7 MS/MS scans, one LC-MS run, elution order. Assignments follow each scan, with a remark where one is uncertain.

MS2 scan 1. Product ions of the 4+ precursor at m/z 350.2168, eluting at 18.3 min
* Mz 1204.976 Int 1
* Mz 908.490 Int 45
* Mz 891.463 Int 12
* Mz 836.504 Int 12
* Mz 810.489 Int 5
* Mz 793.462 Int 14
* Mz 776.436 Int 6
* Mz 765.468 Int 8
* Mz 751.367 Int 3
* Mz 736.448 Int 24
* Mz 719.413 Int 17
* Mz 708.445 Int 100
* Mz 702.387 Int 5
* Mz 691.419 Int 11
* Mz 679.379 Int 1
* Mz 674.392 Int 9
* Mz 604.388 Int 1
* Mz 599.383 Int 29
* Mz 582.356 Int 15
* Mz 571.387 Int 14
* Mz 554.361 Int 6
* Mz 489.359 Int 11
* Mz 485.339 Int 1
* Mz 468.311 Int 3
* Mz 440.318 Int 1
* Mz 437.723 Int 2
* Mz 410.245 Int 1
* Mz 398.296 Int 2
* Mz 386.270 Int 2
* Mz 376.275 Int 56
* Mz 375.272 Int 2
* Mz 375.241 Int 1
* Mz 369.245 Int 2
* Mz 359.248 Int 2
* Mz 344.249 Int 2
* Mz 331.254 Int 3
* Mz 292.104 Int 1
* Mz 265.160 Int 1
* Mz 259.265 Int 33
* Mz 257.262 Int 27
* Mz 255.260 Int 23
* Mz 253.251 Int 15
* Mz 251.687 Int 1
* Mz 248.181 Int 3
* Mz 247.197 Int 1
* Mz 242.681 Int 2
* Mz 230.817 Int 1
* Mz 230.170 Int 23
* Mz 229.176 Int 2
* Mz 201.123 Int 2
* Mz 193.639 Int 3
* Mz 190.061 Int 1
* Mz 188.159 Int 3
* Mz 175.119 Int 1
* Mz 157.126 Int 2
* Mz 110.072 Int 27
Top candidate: [+229.1629]-RVNHGDLK[+229.1629] picked at isotope +1 - very high, 99%
Modified residues: a TMT 6/10/11-plex tag on the N-terminus and a TMT 6/10/11-plex tag on K8
Backbone bonds with an ion: 7 of 7
Stretches of unproven order: none
Labelled peaks: imm(H) (110.072), b1^2+ (193.639), tag ion (230.170), b5^3+ (265.160), y1-NH3 (359.248), y1 (376.275), b1 (386.270), b2-NH3 (468.311), b2 (485.339), y2 (489.359), a3 (571.387), b3-NH3 (582.356), b3 (599.383), y3 (604.388), a4 (708.445), b4-NH3 (719.413), b4 (736.448), a5 (765.468), b5-NH3 (776.436), b5 (793.462), b6-NH3 (891.463), b6 (908.490)

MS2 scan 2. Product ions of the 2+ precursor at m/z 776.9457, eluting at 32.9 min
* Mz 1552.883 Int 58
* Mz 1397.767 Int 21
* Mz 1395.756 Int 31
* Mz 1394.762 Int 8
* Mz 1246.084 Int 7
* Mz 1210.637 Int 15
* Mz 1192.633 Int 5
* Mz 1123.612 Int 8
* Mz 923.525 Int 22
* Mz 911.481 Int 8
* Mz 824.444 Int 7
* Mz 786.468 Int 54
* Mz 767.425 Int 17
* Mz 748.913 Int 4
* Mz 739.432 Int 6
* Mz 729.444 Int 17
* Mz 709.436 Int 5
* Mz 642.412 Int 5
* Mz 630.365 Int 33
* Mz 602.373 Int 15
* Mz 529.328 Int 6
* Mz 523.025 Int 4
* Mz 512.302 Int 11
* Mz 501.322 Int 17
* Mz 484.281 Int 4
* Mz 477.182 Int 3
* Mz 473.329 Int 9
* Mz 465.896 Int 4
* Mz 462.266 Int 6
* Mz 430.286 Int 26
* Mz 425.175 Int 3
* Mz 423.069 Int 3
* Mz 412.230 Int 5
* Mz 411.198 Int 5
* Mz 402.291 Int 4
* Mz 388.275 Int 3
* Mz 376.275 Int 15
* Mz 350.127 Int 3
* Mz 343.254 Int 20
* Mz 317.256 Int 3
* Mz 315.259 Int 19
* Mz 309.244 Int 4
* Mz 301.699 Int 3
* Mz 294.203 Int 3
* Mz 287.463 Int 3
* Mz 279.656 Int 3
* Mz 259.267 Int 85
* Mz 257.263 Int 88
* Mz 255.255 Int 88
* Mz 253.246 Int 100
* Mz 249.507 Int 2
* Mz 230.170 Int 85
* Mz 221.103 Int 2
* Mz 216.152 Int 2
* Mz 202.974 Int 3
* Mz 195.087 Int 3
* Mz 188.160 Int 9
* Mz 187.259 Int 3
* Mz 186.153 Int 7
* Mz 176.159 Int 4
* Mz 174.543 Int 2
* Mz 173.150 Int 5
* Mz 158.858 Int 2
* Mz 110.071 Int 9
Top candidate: [+229.1629]-LSAEHGSLH[+15.9949]K[+229.1629] - high, 90%
Modified residues: a TMT 6/10/11-plex tag on the N-terminus, oxidation on H9 and a TMT 6/10/11-plex tag on K10
Backbone bonds with an ion: 9 of 9
Stretches of unproven order: none
Labelled peaks: imm(H) (110.071), tag ion (230.170), a1 (315.259), b1 (343.254), y1 (376.275), a2 (402.291), int. GSLH[+15.9949] (411.198), int. SAEH (425.175), b2 (430.286), y6^2+ (462.266), a3 (473.329), b3 (501.322), y2-NH3 (512.302), y2 (529.328), a4 (602.373), b4 (630.365), y3 (642.412), y4 (729.444), a5 (739.432), b5 (767.425), y5 (786.468), b6 (824.444), b7 (911.481), y6 (923.525), y8 (1123.612), y9-H2O (1192.633), y9 (1210.637), precursor (1552.883)

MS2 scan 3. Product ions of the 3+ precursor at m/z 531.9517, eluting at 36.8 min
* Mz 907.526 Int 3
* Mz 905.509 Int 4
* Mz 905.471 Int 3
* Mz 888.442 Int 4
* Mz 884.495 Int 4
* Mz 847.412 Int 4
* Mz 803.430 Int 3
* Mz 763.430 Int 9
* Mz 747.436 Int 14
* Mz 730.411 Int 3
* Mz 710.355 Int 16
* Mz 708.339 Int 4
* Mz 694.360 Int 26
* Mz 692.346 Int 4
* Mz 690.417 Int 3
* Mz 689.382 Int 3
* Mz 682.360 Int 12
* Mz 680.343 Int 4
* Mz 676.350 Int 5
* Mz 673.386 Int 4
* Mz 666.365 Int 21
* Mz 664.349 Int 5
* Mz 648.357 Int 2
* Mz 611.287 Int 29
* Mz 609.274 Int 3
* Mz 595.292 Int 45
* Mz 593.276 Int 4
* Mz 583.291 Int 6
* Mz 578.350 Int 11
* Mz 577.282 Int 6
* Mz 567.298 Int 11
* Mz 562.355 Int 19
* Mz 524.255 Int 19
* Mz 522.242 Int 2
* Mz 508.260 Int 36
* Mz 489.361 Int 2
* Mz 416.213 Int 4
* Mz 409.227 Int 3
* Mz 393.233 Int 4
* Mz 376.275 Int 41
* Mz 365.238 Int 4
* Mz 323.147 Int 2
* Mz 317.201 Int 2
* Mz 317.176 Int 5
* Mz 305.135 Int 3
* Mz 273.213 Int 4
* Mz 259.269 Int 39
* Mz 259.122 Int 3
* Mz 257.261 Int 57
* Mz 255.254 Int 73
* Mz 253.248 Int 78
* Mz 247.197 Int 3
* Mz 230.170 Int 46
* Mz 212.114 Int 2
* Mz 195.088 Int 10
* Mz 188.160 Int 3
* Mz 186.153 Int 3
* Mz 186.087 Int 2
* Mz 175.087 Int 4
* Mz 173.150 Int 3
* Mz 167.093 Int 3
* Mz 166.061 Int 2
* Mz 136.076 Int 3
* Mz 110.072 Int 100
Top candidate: [+229.1629]-YDSVH[+15.9949]GQWK[+229.1629] - low, 45%
Labelled peaks: imm(H) (110.072), imm(Y) (136.076), tag ion (230.170), a1 (365.238), y1 (376.275), b1 (393.233), b2 (508.260), y2 (562.355), a3 (567.298), b3-H2O (577.282), b3 (595.292), a4 (666.365), y3-NH3 (673.386), b4-H2O (676.350), y3 (690.417), b4 (694.360), y4-NH3 (730.411), y4 (747.436), b5 (847.412)

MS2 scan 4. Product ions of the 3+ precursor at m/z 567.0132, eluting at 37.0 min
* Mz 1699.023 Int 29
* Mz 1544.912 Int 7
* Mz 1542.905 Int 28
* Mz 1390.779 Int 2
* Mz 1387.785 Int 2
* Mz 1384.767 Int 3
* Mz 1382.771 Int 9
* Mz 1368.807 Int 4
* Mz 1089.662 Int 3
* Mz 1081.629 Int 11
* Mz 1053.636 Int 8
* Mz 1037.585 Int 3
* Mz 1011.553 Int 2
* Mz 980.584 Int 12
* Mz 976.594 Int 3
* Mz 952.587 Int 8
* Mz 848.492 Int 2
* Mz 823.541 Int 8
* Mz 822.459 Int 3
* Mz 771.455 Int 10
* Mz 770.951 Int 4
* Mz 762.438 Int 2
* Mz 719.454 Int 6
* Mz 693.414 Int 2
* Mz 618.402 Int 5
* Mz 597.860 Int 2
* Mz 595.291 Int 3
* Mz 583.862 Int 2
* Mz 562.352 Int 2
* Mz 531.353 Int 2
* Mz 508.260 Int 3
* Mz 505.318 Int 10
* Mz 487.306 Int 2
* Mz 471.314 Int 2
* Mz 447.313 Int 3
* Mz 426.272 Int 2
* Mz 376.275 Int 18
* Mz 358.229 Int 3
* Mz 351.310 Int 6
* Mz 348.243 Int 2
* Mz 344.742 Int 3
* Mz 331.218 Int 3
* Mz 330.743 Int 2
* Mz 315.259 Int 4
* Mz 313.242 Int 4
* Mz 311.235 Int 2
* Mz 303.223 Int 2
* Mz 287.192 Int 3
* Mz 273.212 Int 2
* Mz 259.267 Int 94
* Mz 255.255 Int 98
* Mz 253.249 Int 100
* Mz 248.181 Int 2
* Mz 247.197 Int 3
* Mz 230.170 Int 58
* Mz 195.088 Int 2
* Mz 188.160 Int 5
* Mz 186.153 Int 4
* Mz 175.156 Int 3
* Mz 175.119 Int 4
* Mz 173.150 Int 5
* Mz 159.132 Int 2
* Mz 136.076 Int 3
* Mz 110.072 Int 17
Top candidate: [+229.1629]-TK[+229.1629]YETIEK[+229.1629] - high, 90%
Modified residues: a TMT 6/10/11-plex tag on the N-terminus, a TMT 6/10/11-plex tag on K2 and a TMT 6/10/11-plex tag on K8
Backbone bonds with an ion: 7 of 7
Stretches of unproven order: none
Labelled peaks: imm(Y) (136.076), tag ion (230.170), a1 (303.223), b1 (331.218), b2^2+ (344.742), y1 (376.275), b3^2+ (426.272), y2-H2O (487.306), y2 (505.318), b6^2+ (597.860), y3 (618.402), y4 (719.454), a3 (823.541), y5 (848.492), a4 (952.587), b4 (980.584), y6 (1011.553), a5 (1053.636), b5 (1081.629), y7 (1368.807), precursor (1699.023)

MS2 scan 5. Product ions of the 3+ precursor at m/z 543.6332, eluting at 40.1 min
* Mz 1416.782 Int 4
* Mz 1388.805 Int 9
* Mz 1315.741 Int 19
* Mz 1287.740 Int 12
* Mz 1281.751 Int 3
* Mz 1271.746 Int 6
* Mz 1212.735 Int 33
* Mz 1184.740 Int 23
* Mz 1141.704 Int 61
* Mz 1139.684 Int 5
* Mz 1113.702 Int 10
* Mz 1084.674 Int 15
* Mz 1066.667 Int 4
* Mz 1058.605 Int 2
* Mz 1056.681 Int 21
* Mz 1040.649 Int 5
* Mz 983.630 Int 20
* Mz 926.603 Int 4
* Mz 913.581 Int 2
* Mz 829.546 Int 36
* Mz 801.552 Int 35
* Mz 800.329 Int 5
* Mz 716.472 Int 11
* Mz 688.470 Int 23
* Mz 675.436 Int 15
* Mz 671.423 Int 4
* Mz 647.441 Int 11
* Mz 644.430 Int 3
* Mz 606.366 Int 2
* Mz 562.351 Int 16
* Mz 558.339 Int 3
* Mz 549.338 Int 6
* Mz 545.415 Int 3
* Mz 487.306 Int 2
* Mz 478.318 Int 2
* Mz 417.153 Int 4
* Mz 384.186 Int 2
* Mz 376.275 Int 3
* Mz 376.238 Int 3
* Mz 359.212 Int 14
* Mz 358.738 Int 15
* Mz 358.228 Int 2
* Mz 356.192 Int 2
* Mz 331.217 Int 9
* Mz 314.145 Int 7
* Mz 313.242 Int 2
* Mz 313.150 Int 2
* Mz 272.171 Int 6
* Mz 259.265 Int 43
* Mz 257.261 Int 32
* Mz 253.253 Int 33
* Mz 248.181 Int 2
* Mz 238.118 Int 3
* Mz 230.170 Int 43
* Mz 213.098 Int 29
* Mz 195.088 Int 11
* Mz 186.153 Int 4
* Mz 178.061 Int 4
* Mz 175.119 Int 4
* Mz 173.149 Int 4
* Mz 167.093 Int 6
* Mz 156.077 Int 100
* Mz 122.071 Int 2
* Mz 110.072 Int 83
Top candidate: [+229.1629]-EK[+229.1629]LPGTGACTGH - high, 90%
Labelled peaks: imm(H) (110.072), y1 (156.077), y2-H2O (195.088), y2 (213.098), tag ion (230.170), int. PGTG (313.150), y3 (314.145), a1 (331.217), b2^2+ (358.738), b1 (359.212), int. PGTGA (384.186), y4 (417.153), b7-H2O^2+ (562.351), a2 (688.470), b2 (716.472), y9 (800.329), a3 (801.552), b3 (829.546), b4 (926.603), b5 (983.630), a6 (1056.681), b6-H2O (1066.667), b6 (1084.674), a7 (1113.702), b7 (1141.704), a8 (1184.740), b8 (1212.735), a9 (1287.740), b9 (1315.741), b10 (1416.782)

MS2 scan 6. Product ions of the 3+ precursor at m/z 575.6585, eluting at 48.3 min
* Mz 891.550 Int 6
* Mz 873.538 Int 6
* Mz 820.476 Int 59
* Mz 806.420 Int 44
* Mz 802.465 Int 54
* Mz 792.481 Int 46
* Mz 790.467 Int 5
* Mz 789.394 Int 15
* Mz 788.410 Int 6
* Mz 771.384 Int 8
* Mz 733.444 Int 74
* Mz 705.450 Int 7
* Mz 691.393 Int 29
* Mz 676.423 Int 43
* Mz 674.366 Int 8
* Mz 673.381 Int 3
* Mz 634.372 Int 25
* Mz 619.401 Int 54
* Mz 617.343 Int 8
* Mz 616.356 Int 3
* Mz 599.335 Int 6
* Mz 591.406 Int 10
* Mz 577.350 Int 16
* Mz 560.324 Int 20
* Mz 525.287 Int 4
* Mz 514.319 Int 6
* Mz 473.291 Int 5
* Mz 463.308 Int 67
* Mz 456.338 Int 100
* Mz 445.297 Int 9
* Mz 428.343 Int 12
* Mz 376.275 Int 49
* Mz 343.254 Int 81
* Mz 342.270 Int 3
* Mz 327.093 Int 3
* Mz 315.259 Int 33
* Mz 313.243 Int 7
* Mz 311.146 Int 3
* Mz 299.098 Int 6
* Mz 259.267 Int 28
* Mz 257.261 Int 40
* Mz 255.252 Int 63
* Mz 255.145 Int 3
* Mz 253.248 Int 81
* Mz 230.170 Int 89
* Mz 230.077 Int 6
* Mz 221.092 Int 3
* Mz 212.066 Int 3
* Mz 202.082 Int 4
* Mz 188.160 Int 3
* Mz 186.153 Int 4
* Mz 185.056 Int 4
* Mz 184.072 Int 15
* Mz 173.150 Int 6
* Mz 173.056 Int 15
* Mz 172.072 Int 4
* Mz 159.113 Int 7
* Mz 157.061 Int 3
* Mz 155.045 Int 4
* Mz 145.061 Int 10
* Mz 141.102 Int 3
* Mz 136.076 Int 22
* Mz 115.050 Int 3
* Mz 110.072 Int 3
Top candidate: [+229.1629]-IIYGGSVN[+0.9840]GGNSK[+229.1629] - very high, 99%
Modified residues: a TMT 6/10/11-plex tag on the N-terminus, deamidation on N8 and a TMT 6/10/11-plex tag on K13
Backbone bonds with an ion: 12 of 12
Stretches of unproven order: none
Labelled peaks: int. GG (115.050), imm(Y) (136.076), int. GS (145.061), int. GN (172.072), int. N[+0.9840]G (173.056), int. NS-H2O (184.072), int. NS (202.082), int. YG (221.092), int. N[+0.9840]GG (230.077), tag ion (230.170), a1 (315.259), b1 (343.254), y1 (376.275), a2 (428.343), y2-H2O (445.297), b2 (456.338), y2 (463.308), y3-NH3 (560.324), y3 (577.350), a3 (591.406), y4-H2O (616.356), y4-NH3 (617.343), b3 (619.401), y4 (634.372), y5-H2O (673.381), y5-NH3 (674.366), b4 (676.423), y5 (691.393), a5 (705.450), b5 (733.444), y6-H2O (788.410), y6-NH3 (789.394), a6 (792.481), b6-H2O (802.465), y6 (806.420), b6 (820.476)

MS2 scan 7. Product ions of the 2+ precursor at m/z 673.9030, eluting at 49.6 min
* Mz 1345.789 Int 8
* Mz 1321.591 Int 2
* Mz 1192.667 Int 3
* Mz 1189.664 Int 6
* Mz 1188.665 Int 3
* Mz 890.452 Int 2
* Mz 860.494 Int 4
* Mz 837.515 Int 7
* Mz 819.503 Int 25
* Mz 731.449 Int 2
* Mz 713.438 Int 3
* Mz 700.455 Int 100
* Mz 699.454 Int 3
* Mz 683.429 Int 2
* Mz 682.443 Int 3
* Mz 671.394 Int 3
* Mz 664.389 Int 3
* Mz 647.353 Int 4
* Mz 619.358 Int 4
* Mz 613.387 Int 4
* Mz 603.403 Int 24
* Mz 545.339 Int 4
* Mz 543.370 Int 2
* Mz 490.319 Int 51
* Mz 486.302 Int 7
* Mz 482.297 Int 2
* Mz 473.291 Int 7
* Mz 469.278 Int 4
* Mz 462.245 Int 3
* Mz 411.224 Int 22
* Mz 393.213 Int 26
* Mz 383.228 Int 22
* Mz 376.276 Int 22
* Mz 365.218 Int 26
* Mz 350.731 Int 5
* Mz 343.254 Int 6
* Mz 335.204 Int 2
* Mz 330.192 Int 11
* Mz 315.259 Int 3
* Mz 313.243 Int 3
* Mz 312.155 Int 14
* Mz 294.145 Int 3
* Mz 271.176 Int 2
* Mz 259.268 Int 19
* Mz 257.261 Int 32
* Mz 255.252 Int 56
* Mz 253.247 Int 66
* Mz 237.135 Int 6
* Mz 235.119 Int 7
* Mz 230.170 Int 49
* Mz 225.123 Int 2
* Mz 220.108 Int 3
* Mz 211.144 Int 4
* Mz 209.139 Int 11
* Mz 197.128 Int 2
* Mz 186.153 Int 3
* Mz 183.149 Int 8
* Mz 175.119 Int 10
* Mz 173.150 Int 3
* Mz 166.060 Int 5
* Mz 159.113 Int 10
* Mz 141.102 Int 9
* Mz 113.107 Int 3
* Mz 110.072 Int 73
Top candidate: [+229.1629]-LLSSTEPTLR picked at isotope +1 - moderate, 80%
Labelled peaks: y1 (175.119), tag ion (230.170), y2-NH3 (271.176), a1 (315.259), b1 (343.254), y7-H2O^2+ (393.213), y4-NH3 (469.278), y4 (486.302), b3 (543.370), precursor-H2O^2+ (664.389), b5-H2O (713.438), b5 (731.449), b6 (860.494), y8 (890.452), precursor (1345.789)

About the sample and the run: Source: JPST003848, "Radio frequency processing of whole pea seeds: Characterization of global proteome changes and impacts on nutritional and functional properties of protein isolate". Sample source (organism): Lathyrus oleraceus subsp. oleraceus. Sample conditions: material: seed protein isolate. The peptides come from proteins digested with trypsin. Instrument for these spectra: Q Exactive.